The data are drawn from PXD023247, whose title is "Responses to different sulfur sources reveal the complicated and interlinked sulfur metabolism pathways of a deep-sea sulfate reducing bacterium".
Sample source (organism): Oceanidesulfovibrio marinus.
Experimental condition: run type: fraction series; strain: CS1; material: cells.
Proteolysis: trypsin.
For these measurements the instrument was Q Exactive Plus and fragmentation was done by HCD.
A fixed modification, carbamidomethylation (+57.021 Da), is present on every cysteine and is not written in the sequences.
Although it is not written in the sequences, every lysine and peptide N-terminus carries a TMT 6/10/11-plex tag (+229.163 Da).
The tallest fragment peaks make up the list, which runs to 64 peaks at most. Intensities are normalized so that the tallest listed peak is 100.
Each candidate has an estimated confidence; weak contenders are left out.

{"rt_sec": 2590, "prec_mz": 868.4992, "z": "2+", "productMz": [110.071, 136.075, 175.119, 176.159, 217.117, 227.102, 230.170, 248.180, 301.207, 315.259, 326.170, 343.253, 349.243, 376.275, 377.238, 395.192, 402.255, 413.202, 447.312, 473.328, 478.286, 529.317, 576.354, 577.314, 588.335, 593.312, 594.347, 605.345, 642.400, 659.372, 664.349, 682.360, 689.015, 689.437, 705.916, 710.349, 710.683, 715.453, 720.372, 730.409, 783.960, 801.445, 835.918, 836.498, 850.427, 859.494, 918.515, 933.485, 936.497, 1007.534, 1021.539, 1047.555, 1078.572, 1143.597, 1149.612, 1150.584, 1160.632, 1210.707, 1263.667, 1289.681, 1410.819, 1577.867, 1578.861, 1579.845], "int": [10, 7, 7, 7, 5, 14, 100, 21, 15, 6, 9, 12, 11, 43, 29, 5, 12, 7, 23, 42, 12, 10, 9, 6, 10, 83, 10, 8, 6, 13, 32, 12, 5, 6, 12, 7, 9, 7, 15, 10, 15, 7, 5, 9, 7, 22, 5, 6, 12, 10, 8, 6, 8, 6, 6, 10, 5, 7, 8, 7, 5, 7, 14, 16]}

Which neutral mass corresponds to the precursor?
M = (m/z − 1.00728) × 2 = 1734.984 Da.

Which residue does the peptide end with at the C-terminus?
K = lysine.

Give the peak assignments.
376.275 → y1 +K
473.328 → y2 +P
715.453 → y4 +EI
343.253 → b1 +I
529.317 → b3 +GE
642.400 → b4 +I
1021.539 → b7 +TYD
1150.584 → b8 +E
1263.667 → b9 +I
315.259 → a1
859.494 → p-H2O++
136.075 → Y immonium
230.170 → cleaved tag

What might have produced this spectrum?
  IGEITYDEIPK: 0.99